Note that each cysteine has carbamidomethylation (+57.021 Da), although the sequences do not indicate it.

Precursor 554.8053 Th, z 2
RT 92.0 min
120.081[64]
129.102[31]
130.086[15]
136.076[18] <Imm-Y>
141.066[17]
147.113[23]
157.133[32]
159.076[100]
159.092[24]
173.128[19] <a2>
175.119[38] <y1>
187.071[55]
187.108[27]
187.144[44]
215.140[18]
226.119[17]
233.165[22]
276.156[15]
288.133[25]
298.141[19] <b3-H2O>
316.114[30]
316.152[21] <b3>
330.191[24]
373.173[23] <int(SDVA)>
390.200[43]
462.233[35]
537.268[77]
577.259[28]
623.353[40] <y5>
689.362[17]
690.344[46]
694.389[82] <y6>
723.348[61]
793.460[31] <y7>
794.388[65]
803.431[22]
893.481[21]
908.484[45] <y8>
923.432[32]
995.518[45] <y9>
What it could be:
  LSDVAYTLAR (0.99)
Chemical formula: C49H81N13O16
Monoisotopic mass: 1107.5924 Da
Precursor mass error: +3.3 ppm
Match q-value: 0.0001
Stretches of unproven order: Y6-A9

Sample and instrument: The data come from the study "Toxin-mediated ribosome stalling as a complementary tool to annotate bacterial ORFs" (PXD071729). This sample is of Mycobacterium tuberculosis H37Rv origin. Enzyme used for proteolysis: trypsin. The instrument used was Orbitrap Eclipse.